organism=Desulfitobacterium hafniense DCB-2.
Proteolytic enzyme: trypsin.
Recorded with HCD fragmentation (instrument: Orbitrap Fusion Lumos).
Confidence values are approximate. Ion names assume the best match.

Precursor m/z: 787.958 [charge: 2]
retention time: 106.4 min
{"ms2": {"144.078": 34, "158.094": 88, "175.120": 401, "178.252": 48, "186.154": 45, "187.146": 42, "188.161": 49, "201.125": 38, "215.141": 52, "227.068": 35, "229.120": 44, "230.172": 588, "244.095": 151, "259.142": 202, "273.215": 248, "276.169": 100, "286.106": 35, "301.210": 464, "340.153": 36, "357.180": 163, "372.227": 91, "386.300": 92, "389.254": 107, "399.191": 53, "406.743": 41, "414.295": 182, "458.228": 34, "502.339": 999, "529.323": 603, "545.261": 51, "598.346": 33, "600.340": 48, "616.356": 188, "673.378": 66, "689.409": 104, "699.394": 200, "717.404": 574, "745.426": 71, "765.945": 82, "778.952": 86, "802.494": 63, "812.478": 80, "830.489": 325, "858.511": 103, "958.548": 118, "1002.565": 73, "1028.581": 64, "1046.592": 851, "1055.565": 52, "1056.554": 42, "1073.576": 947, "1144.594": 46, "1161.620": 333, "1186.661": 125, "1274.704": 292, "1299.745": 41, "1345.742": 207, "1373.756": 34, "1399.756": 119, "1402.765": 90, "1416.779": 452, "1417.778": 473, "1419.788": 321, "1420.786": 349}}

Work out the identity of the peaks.
m/z 175.12: y1 +R
m/z 276.17: y2 +T
m/z 389.25: y3 +L
m/z 502.34: y4 +I
m/z 745.43: y6 +QD
m/z 858.51: y7 +I
m/z 1046.59: y9 +ST
m/z 1161.62: y10 +D
m/z 1274.70: y11 +I
m/z 301.21: b1 +[TMT6plex]-A
m/z 414.30: b2 +I
m/z 529.32: b3 +D
m/z 616.36: b4 +S
m/z 717.40: b5 +T
m/z 830.49: b6 +I
m/z 958.55: b7 +Q
m/z 1073.58: b8 +D
m/z 1186.66: b9 +I
m/z 1299.75: b10 +L
m/z 158.09: y1-17
m/z 259.14: y2-17
m/z 372.23: y3-17
m/z 600.34: y5-17
m/z 1028.58: y9-18
m/z 1144.59: y10-17
m/z 598.35: b4-18
m/z 699.39: b5-18
m/z 812.48: b6-18
m/z 1055.57: b8-18
m/z 1056.55: b8-17
m/z 273.22: a1
m/z 386.30: a2
m/z 689.41: a5
m/z 802.49: a6
m/z 778.95: precursor-18(2+)
m/z 187.15: int. TI-28
m/z 201.13: int. ID-28
m/z 215.14: int. TI
m/z 229.12: int. ID
m/z 244.10: int. QD
m/z 357.18: int. IQD
m/z 458.23: int. TIQD
m/z 230.17: cleaved tag

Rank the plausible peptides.
[TMT6plex]-AIDSTIQDILTR
ID confidence: secure

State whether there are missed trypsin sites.
None.

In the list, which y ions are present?
y1, y2, y3, y4, y6, y7, y9, y10 and y11.

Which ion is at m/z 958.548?
You are looking at b7 at m/z 958.548, which corresponds to the first 7 residues (AIDSTIQ), charge 1+.

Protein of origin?
Valine--tRNA ligase (valS, B8FVG4), residues 59 to 70.